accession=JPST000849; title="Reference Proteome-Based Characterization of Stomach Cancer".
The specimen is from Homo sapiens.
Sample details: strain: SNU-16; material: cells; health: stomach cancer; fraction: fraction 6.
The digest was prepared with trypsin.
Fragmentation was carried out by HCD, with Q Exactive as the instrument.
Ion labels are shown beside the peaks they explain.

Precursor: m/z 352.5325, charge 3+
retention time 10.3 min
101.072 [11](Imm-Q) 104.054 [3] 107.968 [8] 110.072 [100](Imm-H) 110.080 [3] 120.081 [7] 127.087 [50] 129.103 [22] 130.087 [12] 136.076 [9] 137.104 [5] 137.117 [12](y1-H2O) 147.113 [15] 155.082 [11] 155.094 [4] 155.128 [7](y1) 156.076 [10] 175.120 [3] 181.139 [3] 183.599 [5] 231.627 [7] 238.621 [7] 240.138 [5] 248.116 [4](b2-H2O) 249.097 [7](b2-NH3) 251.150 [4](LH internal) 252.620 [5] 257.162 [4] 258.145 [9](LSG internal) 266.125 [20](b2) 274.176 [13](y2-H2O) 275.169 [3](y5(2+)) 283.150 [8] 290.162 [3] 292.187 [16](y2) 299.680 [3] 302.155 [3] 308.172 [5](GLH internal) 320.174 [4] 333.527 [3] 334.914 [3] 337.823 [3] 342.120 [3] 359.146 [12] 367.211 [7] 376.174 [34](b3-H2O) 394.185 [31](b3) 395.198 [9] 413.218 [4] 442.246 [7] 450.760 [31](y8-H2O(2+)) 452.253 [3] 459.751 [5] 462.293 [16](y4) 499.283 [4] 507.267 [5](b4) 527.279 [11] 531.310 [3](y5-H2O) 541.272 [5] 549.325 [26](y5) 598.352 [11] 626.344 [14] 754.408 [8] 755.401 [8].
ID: HQQLSGLHK(+8) - 99%
Theoretical neutral mass: 1054.5763 Da
Mass error: -0.6 ppm
Explained intensity: 51%
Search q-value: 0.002
Organism: Homo sapiens
Observed mass: 1054.576 Da